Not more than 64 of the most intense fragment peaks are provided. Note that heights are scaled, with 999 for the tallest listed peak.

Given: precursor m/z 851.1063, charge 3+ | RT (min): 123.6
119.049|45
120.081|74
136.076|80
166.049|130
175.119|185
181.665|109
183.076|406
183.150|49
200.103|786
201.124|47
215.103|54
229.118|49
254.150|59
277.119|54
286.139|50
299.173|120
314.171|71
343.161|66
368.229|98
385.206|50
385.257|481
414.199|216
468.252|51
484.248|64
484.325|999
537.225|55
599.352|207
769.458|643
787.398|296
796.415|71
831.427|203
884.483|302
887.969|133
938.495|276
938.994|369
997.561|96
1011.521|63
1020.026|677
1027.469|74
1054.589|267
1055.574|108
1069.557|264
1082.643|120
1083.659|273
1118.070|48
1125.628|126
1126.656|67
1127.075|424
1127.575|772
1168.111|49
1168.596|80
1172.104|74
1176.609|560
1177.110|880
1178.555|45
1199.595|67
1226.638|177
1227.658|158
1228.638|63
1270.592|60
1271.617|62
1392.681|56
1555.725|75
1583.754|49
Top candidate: AQVDVYTLANEVTAGLDGLDVPLR and a sodium ion in place of a proton (+21.982 Da), position not fixed by the fragments
Est. probability: 90%
Taxon: Mycobacterium tuberculosis
Assigned peaks: y1 = 175.12, y3 = 385.26, y4 = 484.33, y5 = 599.35, y7 = 769.46, y8 = 884.48, y9 = 997.56, y10 = 1054.59, y11 = 1125.63, y16^2 = 831.43, y17^2 = 887.97, y18^2 = 938.50, y19^2 = 1020.03, y20^2 = 1069.56, y21^2 = 1127.08, y22^2 = 1176.61, b2 = 200.10, b3 = 299.17, b4 = 414.20, y3-17 = 368.23, y15-17^2 = 787.40, y19-17^2 = 1011.52, y21-18^2 = 1118.07, b2-17 = 183.08, int(VT) = 201.12, int(VD) = 215.10, int(LD) = 229.12, int(GLD) = 286.14, int(VDV) = 314.17, int(QVD) = 343.16, int(GLDV) = 385.21, Y immonium = 136.08, y18^2 M+1 = 938.99, y21^2 M+1 = 1127.58, y22^2 M+1 = 1177.11

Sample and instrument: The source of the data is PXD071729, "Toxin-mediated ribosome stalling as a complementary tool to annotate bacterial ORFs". Taxon: Mycobacterium tuberculosis H37Rv. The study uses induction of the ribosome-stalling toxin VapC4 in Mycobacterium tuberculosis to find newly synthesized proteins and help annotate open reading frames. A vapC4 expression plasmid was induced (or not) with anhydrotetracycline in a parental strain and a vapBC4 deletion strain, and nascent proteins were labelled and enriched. Digestion enzyme: trypsin. The experiment used Orbitrap Eclipse as its mass spectrometer.